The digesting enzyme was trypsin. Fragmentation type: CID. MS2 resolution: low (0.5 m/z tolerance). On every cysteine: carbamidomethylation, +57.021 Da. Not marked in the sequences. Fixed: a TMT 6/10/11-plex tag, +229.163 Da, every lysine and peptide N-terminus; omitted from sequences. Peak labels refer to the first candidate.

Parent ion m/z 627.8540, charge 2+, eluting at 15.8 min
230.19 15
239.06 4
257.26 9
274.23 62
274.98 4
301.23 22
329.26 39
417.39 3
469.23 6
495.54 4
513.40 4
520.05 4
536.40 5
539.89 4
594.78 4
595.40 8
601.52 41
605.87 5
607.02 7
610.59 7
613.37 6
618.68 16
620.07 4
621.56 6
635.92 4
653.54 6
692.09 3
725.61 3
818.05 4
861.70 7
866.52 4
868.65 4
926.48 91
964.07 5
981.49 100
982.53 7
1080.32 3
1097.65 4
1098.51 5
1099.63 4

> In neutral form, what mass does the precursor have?
Take the m/z, subtract 1.00728, multiply what remains by 2, and you get 1253.693 Da.

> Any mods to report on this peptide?
No modifications to list.

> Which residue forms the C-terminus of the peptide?
The residue is arginine (R).

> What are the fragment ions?
y2 (274.23); y9 (926.48); b1 (329.26); b3 (513.40); b7 (866.52); b8 (981.49); y2-17 (257.26); a1 (301.23); prec-18^2 (618.68); b8+i (982.53)

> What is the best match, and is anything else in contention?
1. VPSPQGADVR [strong]

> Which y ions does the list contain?
y2 and y9.

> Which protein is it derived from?
Serine/threonine-protein kinase ULK1 (Ulk1, O70405, Mus musculus), residues 519 to 528.

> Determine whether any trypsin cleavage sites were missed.
Count: 0.